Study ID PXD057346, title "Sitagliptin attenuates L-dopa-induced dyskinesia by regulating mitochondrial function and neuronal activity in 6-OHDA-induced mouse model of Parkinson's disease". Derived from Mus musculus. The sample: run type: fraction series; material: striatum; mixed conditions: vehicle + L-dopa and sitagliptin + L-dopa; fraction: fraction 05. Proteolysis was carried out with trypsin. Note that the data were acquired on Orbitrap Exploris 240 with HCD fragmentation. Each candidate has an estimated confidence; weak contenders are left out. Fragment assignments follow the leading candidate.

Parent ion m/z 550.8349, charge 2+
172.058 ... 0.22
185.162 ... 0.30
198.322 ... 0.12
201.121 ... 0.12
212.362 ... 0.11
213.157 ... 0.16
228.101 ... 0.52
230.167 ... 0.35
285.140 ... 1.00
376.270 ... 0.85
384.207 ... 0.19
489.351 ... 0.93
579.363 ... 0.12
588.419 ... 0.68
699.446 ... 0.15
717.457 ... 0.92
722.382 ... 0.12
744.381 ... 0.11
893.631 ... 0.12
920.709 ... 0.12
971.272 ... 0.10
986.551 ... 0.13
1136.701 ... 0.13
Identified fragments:
b2	285.140
y2	489.351
y4	717.457
y1	376.270
y3	588.419
tag ion	230.167
LV-CO internal	185.162
b1	172.058
b3	384.207
LV internal	213.157
y4-H2O	699.446
Peptide: [+42.0106]-ELVEVIK[+229.1629] (about even) / [+42.0106]-ELVEVLK[+229.1629] (less likely)
Neutral mass: 1099.655 Da